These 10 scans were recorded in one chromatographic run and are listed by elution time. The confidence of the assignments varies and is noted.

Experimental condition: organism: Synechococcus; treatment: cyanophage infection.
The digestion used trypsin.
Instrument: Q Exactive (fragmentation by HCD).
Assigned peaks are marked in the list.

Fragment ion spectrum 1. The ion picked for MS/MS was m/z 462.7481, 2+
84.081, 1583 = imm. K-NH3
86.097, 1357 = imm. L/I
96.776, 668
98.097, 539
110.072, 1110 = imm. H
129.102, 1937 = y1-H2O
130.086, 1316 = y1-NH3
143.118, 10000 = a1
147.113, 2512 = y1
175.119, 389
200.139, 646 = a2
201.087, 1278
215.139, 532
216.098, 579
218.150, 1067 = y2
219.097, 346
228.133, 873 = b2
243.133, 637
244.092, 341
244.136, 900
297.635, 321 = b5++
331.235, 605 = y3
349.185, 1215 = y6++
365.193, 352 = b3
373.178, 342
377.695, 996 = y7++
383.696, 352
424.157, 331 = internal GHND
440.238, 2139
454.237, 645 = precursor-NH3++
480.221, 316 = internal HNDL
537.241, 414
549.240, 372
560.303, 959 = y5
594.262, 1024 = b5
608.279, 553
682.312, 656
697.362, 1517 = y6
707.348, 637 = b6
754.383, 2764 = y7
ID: (cam)-LGHNDLAK
Conf.: strong, 85%
Backbone bonds with an ion: 6 of 7; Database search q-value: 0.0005

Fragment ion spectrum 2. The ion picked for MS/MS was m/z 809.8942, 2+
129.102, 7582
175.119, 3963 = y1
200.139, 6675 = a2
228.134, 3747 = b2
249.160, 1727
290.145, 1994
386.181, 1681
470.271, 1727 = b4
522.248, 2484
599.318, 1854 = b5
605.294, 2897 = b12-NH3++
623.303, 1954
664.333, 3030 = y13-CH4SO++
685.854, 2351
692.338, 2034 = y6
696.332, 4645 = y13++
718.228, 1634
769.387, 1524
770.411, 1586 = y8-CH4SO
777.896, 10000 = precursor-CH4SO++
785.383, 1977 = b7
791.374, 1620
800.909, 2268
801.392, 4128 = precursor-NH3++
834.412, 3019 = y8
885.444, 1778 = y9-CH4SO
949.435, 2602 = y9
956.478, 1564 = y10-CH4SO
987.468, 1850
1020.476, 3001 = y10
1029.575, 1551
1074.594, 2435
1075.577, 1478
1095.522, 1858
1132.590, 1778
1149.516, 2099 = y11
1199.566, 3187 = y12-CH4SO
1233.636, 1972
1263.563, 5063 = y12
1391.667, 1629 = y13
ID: (cam)-GLKNEADAAAVEAM(ox)R
Conf.: weak, 60%

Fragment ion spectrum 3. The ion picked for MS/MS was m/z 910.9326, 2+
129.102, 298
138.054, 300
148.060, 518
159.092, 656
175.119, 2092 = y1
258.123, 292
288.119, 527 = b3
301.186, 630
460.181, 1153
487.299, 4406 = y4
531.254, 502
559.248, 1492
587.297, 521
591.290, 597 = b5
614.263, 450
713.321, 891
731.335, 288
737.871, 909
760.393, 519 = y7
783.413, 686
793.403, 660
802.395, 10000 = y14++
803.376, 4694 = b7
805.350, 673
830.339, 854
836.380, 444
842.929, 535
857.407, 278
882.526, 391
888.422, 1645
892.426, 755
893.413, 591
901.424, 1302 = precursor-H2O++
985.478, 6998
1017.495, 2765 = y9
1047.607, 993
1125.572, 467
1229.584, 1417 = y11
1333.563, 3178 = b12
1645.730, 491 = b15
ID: TDAFRPDQESADQALR picked at isotope +1
Conf.: strong, 90%
Backbone bonds with an ion: 7 of 15; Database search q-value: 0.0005

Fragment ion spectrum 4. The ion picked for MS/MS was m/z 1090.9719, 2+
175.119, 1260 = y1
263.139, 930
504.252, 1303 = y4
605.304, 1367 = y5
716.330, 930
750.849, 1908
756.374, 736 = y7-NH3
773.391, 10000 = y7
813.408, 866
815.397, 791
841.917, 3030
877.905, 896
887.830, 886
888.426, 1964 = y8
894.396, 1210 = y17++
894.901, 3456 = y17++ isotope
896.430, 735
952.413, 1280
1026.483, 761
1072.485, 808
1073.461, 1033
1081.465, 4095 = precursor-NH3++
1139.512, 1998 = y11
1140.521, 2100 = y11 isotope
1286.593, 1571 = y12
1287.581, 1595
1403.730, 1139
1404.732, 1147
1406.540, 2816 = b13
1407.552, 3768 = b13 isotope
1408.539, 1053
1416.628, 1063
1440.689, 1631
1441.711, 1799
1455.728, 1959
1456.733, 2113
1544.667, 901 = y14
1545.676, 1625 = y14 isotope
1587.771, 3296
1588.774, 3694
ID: FEDGSVEEFGGHDPATTNNR picked at isotope +2
Conf.: strong, 90%
Backbone bonds with an ion: 9 of 19; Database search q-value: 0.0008

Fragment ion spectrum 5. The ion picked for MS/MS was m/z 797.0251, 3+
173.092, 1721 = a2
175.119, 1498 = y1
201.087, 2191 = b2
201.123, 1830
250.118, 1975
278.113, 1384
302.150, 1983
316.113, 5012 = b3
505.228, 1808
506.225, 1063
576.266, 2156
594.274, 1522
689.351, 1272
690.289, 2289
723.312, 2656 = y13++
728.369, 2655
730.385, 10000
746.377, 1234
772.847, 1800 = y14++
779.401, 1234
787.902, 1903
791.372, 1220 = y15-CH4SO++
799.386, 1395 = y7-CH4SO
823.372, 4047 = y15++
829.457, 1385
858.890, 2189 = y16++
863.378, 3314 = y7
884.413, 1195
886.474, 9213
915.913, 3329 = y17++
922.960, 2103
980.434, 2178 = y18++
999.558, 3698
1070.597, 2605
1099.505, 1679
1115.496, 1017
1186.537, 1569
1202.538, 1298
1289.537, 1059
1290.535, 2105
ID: AEDLENATVADATSHPNWSM(ox)GR picked at isotope +1
Conf.: moderate, 70%
Also possible: AEDLENATVADATSHPNW(ox)SMGR picked at isotope +1 (very weak, 15%)
Positional isomers that this scan does not fully resolve.

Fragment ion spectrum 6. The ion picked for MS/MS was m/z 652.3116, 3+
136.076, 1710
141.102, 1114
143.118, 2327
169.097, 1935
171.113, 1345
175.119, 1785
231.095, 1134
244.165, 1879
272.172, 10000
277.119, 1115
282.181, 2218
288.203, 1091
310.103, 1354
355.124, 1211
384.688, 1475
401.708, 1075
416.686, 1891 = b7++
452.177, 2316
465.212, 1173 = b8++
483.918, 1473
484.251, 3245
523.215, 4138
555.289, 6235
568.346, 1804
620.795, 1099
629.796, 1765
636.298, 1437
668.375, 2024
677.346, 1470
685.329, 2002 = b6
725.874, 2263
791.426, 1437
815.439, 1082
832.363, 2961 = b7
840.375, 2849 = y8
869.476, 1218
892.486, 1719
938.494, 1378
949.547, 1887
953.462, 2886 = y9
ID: ATHDIFM(ox)PALSSTMTEGK picked at isotope +2
Conf.: moderate, 75%

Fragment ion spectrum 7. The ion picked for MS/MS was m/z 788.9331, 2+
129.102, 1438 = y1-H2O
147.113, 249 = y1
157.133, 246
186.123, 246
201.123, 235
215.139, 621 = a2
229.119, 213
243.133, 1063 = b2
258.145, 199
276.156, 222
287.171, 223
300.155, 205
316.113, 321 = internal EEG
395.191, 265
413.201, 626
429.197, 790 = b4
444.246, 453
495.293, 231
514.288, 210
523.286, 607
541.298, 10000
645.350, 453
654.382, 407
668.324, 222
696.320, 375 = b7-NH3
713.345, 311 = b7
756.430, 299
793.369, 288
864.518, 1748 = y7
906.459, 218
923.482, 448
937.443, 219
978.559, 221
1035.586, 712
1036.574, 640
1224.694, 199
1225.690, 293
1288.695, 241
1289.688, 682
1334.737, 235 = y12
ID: LEEGGNLAYKIQ(deam)LK
Conf.: weak, 55%

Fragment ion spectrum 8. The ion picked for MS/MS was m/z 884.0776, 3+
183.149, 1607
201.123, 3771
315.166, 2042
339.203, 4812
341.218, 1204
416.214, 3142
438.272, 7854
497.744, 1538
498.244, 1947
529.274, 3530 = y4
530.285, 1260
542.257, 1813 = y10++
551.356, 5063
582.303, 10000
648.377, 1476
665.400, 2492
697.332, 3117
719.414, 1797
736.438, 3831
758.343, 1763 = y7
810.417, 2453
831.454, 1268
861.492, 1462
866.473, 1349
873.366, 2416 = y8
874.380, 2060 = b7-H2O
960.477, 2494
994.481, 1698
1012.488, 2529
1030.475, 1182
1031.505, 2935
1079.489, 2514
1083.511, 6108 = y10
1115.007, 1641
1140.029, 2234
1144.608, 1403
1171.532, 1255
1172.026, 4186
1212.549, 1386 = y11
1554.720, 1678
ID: LFVC(cam)DEQLTETVEPIDGGDPQER picked at isotope +3
Conf.: weak, 50%
Also possible: LFVC(cam)DEQ(deam)LTETVEPIDGGDPQER picked at isotope +2 (very weak, 10%)
Either deamidation, or the instrument picked a heavier isotope.

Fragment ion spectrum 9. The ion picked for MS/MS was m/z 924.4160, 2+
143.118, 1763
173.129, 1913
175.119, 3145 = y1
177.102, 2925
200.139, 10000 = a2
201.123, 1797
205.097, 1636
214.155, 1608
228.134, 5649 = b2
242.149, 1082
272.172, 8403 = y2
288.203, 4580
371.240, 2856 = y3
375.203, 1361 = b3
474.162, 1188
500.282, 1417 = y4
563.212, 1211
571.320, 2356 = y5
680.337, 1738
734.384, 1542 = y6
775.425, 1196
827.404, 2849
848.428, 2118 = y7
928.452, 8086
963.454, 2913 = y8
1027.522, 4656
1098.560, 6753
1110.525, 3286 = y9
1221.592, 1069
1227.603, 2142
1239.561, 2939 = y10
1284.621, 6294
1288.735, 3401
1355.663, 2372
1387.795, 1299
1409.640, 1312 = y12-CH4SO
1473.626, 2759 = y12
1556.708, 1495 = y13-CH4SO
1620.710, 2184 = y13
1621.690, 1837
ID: (cam)-GIFSM(ox)EFDNYAEVPR
Conf.: moderate, 70%

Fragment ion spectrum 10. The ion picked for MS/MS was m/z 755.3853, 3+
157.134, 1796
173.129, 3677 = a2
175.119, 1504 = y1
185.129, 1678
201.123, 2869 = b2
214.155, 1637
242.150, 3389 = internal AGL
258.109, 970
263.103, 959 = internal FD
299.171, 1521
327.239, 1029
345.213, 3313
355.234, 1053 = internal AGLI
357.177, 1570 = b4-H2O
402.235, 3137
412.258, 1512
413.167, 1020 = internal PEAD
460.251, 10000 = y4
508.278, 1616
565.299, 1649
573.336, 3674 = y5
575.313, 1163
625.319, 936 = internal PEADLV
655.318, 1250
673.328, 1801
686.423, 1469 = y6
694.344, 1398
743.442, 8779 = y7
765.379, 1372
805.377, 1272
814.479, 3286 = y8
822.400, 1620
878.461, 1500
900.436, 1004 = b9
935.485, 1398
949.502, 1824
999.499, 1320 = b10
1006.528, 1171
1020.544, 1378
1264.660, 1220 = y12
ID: SLSSPEADLVFDSTAGLIPTSR picked at isotope +1
Conf.: strong, 90%
Backbone bonds with an ion: 9 of 21; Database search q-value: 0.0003